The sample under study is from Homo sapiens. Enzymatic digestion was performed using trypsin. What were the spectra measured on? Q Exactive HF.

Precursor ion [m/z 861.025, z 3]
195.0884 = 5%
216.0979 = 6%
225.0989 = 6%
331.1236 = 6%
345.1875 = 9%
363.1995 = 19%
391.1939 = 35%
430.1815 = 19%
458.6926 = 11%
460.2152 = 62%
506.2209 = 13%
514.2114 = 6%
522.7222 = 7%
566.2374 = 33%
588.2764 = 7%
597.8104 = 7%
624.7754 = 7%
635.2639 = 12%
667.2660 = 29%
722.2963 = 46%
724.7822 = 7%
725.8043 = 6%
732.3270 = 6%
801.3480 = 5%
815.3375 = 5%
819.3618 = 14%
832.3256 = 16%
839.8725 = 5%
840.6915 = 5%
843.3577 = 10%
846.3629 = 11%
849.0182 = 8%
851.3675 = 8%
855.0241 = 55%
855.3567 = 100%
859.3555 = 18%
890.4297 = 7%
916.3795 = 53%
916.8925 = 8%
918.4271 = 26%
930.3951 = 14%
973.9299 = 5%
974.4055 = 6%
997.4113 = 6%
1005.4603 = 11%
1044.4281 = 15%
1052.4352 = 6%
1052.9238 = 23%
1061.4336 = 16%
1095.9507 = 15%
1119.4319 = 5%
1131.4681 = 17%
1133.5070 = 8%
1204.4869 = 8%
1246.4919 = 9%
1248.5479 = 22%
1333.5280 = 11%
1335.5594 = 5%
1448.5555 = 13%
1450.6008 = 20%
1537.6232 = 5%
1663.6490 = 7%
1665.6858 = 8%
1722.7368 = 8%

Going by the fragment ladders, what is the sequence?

The 3+ precursor ion, m/z 861.025, has neutral mass 2580.053 Da.

From a start of water plus a proton (19.018), the y ions read from the C-terminal end:
y? 391.1939: +372.1761 = a mass that would fit W + W
y? 506.2209: +115.0270 = D
y? 635.2639: +129.0430 = E
y? 722.2963: +87.0324 = S
y? 859.3555: +137.0592 = H
y? 916.3795: +57.0240 = G
y? 1044.4281: +128.0486 = Q
y? 1131.4681: +87.0400 = S
y? 1246.4919: +115.0238 = D
y? 1333.5280: +87.0361 = S
y? 1448.5555: +115.0275 = D
y? 1663.6490: +215.0935 = perhaps N + T, or Q + S (order unknown)
How far from the last y ion to MH+? 917.41 = a gap of unknown composition

b ladder as read from the N-terminus, with a proton (1.007) as the base:
b? 345.1875: +344.1802 = a gap of unknown composition
b? 460.2152: +115.0277 = a mass that would fit D
b? 588.2764: +128.0612 = Q
b? 732.3270: +144.0506 = perhaps G + S (order unknown)
b? 819.3618: +87.0348 = S
b? 918.4271: +99.0653 = V
b? 1005.4603: +87.0332 = S
b? 1133.5070: +128.0467 = Q
b? 1248.5479: +115.0409 = D
b? 1450.6008: +202.0529 = perhaps D + S (order unknown)
b? 1537.6232: +87.0224 = S
b? 1665.6858: +128.0626 = Q

The steps fix [gap 344.1802][gap 115.0277]Q[gap 144.0506]SVSQDSDSQGHSED[gap 372.1761], where a mass stands for residues that they leave open.

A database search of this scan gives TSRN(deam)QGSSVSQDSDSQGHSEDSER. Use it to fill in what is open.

- TSR: calculated 344.181, observed 344.1802
- N(deam): calculated 115.027, observed 115.0277
- GS: calculated 144.053, observed 144.0506
- SER: calculated 372.176, observed 372.1761
Peptide mass: 2580.056 Da (calculated).

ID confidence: confident, 98%
Identified fragments:
| m/z | ion |
|---|---|
| 391.1939 | y3 |
| 506.2209 | y4 |
| 635.2639 | y5 |
| 722.2963 | y6 |
| 859.3555 | y7 |
| 430.1815 | y7(2+) |
| 916.3795 | y8 |
| 458.6926 | y8(2+) |
| 1044.4281 | y9 |
| 522.7222 | y9(2+) |
| 1131.4681 | y10 |
| 566.2374 | y10(2+) |
| 1246.4919 | y11 |
| 1333.5280 | y12 |
| 667.2660 | y12(2+) |
| 1448.5555 | y13 |
| 724.7822 | y13(2+) |
| 1663.6490 | y15 |
| 832.3256 | y15(2+) |
| 997.4113 | y19(2+) |
| 1061.4336 | y20(2+) |
| 345.1875 | b3 |
| 460.2152 | b4 |
| 588.2764 | b5 |
| 732.3270 | b7 |
| 819.3618 | b8 |
| 918.4271 | b9 |
| 1005.4603 | b10 |
| 1133.5070 | b11 |
| 1248.5479 | b12 |
| 624.7754 | b12(2+) |
| 1450.6008 | b14 |
| 725.8043 | b14(2+) |
| 1537.6232 | b15 |
| 1665.6858 | b16 |
| 1722.7368 | b17 |
| 930.3951 | b18(2+) |
| 1095.9507 | b21(2+) |
| 514.2114 | y9-NH3(2+) |
| 1052.4352 | y20-H2O(2+) |
| 1052.9238 | y20-NH3(2+) |
| 801.3480 | b8-H2O |
| 890.4297 | a9 |
| 855.0241 | parent-H2O(3+) |
| 855.3567 | parent-NH3(3+) |
| 195.0884 | int GH |
| 216.0979 | int SQ |
| 225.0989 | int HS |
| 331.1236 | int SQD |